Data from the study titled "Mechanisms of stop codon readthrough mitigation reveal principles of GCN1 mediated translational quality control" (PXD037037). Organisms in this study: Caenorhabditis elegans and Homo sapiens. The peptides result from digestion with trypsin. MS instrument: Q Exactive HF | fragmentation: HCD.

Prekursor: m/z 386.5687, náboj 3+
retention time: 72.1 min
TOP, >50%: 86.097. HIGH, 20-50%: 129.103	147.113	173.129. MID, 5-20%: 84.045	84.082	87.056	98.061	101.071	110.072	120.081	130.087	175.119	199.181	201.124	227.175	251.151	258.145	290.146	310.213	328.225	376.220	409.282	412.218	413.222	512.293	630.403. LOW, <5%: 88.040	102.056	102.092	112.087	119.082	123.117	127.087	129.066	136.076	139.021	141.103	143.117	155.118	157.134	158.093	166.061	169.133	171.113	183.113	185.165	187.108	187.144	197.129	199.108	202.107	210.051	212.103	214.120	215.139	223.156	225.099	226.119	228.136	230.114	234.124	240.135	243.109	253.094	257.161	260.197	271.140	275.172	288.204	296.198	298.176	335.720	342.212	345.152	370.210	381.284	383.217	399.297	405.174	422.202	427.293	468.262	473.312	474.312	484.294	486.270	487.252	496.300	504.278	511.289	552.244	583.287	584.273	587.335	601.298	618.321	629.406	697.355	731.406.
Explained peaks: 86.097 is imm(L/I); 173.129 is internal-TV-CO; 147.113 is y1; 129.103 is y1-H2O; 199.181 is a2; 310.213 is b3-H2O; 84.082 is imm(K-NH3); 130.087 is y1-NH3; 227.175 is b2; 84.045 is imm(Q-NH3); 201.124 is internal-TV; 328.225 is b3; 87.056 is imm(N); 258.145 is y2-NH3; 101.071 is imm(Q); 409.282 is b4-H2O; 376.220 is y3; 187.144 is internal-LT-CO; 197.129 is internal-LT-H2O; 618.321 is y5; 487.252 is y4-NH3; 230.114 is internal-QT; 243.109 is internal-NQ; 275.172 is y2; 215.139 is internal-LT; 601.298 is y5-NH3; 504.278 is y4; 183.113 is internal-TV-H2O; 257.161 is y2-H2O; 731.406 is y6; 427.293 is b4; 399.297 is a4; 486.270 is y4-H2O; 228.136 is internal-IN; 212.103 is internal-QT-H2O
Rank 1: LLTVINQTQK
Certainty: 99%
PTMs: none; Elemental formula: C51H92N14O16; Theoretical neutral mass: 1156.6816 Da; Explained intensity: 63%; Precursor neutral mass: 1156.684 Da